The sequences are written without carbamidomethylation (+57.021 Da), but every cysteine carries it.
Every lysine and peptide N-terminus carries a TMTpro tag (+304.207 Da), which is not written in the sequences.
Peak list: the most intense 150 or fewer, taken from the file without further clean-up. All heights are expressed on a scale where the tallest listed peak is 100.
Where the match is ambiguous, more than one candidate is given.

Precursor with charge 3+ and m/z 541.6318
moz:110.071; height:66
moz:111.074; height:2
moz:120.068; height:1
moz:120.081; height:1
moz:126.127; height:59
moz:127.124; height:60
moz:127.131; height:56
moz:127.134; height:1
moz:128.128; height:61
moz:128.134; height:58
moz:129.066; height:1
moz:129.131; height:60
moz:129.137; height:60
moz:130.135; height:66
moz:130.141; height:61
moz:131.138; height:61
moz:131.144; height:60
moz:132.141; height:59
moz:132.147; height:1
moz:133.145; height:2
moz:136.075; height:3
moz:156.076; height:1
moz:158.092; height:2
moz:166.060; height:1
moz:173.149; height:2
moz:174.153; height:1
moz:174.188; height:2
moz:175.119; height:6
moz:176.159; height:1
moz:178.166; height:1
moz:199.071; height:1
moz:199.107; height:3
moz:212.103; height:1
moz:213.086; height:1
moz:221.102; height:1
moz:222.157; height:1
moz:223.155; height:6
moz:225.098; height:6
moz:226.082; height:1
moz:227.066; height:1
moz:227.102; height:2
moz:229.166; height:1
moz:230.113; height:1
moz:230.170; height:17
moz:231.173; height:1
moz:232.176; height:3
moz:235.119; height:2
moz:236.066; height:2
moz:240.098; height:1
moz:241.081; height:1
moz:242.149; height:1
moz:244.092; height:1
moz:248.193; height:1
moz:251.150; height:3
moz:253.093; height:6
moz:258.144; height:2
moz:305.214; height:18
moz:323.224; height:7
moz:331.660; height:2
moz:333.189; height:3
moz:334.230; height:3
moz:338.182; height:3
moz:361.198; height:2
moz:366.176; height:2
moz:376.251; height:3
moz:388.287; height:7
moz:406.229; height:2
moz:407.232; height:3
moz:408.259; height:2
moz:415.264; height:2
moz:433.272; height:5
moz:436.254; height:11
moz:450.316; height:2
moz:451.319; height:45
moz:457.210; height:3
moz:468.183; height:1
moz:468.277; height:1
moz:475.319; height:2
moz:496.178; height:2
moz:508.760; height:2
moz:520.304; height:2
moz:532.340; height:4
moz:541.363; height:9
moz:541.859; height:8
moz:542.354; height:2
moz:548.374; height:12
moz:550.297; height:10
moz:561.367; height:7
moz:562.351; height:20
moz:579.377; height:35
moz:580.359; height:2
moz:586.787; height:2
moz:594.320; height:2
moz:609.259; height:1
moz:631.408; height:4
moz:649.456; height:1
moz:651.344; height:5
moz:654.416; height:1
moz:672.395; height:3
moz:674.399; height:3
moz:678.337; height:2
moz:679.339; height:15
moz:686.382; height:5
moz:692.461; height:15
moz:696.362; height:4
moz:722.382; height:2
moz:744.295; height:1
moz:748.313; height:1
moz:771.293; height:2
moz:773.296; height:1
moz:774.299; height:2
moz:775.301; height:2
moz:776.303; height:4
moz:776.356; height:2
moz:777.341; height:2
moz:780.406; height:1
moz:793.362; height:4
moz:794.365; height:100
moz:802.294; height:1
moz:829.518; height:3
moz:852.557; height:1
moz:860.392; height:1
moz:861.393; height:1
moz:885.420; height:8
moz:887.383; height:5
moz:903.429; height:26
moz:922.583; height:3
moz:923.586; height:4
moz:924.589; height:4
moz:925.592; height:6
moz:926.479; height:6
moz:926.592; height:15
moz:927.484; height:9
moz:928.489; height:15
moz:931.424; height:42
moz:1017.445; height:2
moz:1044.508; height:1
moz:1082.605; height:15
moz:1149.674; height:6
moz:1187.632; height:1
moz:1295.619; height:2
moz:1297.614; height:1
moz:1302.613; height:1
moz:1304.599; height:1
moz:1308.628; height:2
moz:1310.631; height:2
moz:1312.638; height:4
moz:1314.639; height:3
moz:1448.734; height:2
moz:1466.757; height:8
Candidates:
1) MNEDHIQK 0.99
Chemical formula: C57[13C]14H117N15[15N]4O21S | Theoretical neutral mass: 1621.8743 Da | Bonds covered: 7 of 7 | Organism: Mus musculus | Order not fixed by the main ion series: none
Peaks accounted for:
794.365	b4
130.135	tag reporter
110.071	H immonium
128.128	tag reporter
130.141	tag reporter
131.138	tag reporter
127.124	tag reporter
131.144	tag reporter
129.137	tag reporter
129.131	tag reporter
126.127	tag reporter
132.141	tag reporter
128.134	tag reporter
127.131	tag reporter
451.319	y1
931.424	b5
579.377	y2
903.429	a5
562.351	y2-NH3
305.214	tag ion
692.461	y3
679.339	b3
436.254	b1
550.297	b2
561.367	y2-H2O
253.093	internal DH
225.098	internal DH-CO
223.155	internal HI-CO
651.344	a3
251.150	internal HI
829.518	y4
457.210	b5-H2O++
415.264	y4++
111.074	H immonium iso1
408.259	a1
496.178	internal NEDH
594.320	y7++
776.356	b4-H2O
586.787	b7++
366.176	internal DHI
777.341	b4-NH3
133.145	tag reporter
132.147	tag reporter
1044.508	b6
226.082	internal NE-H2O
244.092	internal NE
127.134	tag reporter
242.149	internal IQ
1187.632	y7

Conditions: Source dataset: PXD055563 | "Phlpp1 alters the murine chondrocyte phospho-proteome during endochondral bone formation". Derived from Mus musculus. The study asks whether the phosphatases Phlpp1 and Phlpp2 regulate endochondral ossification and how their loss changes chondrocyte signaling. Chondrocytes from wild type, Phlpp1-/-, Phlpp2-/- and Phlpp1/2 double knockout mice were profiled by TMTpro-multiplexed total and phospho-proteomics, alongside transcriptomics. Sample conditions: material: chondrocytes; extract: total protein (unenriched); fraction: 11. The proteins underwent trypsin digestion. Recorded on Orbitrap Fusion Lumos.